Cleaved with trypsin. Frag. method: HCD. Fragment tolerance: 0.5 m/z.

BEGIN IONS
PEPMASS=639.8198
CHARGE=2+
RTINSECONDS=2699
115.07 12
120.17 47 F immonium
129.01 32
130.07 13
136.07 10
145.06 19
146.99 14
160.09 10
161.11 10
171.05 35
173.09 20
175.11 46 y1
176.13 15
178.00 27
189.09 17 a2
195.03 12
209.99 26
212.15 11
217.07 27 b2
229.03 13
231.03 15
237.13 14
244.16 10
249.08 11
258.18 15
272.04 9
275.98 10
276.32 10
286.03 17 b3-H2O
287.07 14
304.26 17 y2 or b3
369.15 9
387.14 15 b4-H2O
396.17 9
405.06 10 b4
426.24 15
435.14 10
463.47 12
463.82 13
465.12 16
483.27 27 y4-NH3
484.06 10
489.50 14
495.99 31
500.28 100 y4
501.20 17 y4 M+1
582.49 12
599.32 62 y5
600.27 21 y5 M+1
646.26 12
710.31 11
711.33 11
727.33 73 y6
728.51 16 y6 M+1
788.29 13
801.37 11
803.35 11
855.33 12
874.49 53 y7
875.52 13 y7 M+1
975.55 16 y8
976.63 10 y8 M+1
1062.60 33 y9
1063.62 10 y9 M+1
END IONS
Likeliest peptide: TDSTFQVPVER
Probability: 99%
Elemental formula: C55H87N15O20
Calculated mass: 1277.6252 Da
Precursor mass error: -0.1 ppm
Intensity explained: 51%
Cleavages seen: 7 of 10
Measured neutral mass: 1277.625 Da
Peptide ends: one end was not made by the enzyme
Residues the ladder does not order: T1-D2, P8-E10